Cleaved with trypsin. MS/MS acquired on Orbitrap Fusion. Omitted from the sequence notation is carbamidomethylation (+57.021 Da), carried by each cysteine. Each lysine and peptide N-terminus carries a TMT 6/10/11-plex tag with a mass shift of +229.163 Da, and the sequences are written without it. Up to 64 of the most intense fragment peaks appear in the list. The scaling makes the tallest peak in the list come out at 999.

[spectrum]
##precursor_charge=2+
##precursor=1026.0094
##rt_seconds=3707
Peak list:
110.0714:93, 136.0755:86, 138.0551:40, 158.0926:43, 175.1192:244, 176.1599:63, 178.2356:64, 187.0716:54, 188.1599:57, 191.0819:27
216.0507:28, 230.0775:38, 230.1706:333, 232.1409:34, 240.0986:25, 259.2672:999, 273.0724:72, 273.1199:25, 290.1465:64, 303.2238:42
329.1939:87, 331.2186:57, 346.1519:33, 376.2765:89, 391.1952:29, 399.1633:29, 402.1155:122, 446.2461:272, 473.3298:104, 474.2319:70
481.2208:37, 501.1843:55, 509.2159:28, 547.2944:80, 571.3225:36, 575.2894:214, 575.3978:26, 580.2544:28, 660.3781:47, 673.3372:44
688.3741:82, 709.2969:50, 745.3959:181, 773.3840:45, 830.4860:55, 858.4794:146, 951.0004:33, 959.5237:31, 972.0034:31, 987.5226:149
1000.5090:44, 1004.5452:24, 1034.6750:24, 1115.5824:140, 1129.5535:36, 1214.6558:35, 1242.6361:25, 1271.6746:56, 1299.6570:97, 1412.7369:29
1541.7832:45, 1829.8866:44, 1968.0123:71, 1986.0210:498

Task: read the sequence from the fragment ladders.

Precursor (2+) at m/z 1026.0094: neutral mass 2050.004 Da.

y fragments, read from the C-terminus, starting with one water and one proton (19.018):
y1 175.1192: +156.1014 = R
y2 290.1465: +115.0273 = D
y3 391.1952: +101.0487 = T
End of the y ladder to MH+: 1659.82 = residues left unassigned

b ions, from the N-terminus, starting at a proton (1.007):
b1 331.2186: +330.2113 = T with the terminal +229.16
b2 446.2461: +115.0275 = D
b3 575.2894: +129.0433 = E
b4 688.3741: +113.0847 = L/I
b5 745.3959: +57.0218 = G
b6 858.4794: +113.0835 = L/I
b7 987.5226: +129.0432 = E
b8 1115.5824: +128.0598 = Q
b9 1214.6558: +99.0734 = V
b10 1271.6746: +57.0188 = G

The complement of y 391.1952 lies 389.15 from b 1271.6746: residues left unassigned

Reading, N- to C-terminus: TDELGLEQVG(389.15 Da)TDR (unresolved stretches are given as masses). L = Leu or Ile.

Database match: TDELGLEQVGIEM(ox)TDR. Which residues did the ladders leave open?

389.15 Da is IEM(ox), whose residues add up to 389.162.
Peptide mass: 2050.009 Da (calculated).

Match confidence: almost certain, 99%
Peak labels: {"y1-NH3": 158.0926, "y1": 175.1192, "intact tag": 230.1706, "y2-NH3": 273.1199, "y2": 290.1465, "a1": 303.2238, "b1": 331.2186, "y3": 391.1952, "b2": 446.2461, "y4-CH4SO": 474.2319, "a3": 547.2944, "b3": 575.2894, "a4": 660.3781, "b4": 688.3741, "b5": 745.3959, "y7-CH4SO": 773.3840, "a6": 830.4860, "b6": 858.4794, "a7": 959.5237, "b7": 987.5226, "y9-CH4SO": 1000.5090, "b8": 1115.5824, "y10-CH4SO": 1129.5535, "b9": 1214.6558, "y11-CH4SO": 1242.6361, "b10": 1271.6746, "y12-CH4SO": 1299.6570, "y13-CH4SO": 1412.7369, "y14-CH4SO": 1541.7832}